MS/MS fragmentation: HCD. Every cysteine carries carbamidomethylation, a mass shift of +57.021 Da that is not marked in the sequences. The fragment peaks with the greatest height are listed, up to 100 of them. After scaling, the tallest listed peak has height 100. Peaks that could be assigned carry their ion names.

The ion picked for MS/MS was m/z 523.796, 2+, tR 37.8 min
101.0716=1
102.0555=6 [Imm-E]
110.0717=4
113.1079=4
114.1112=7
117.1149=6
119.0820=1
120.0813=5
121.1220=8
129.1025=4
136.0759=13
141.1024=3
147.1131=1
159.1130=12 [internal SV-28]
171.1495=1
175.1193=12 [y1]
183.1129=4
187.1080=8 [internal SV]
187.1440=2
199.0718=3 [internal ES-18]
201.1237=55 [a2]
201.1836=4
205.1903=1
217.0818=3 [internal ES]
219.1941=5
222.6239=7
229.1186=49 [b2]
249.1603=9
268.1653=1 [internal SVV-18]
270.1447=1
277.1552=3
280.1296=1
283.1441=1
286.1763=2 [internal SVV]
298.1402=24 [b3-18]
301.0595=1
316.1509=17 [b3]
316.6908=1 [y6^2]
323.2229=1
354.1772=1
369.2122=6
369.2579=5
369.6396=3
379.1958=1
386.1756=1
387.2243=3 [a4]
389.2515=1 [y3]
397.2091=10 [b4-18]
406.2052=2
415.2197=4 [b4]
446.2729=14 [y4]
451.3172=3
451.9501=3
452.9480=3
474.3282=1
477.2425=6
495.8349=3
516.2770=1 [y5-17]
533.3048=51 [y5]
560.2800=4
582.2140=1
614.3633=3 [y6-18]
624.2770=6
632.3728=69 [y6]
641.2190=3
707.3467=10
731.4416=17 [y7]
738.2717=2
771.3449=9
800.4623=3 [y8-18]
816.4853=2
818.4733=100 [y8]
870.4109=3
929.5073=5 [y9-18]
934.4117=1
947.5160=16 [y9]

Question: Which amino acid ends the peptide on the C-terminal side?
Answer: R = arginine.

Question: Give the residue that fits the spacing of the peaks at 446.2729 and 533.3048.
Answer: Gap of 87.0319 observed, consistent with residue mass 87.0320 for serine (S).

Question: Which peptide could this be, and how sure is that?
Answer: VESVVSGTLR, firm, 99%

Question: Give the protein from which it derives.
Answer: Delta-1-pyrroline-5-carboxylate dehydrogenase, mitochondrial (ALDH4A1, P30038), residues 329 to 338.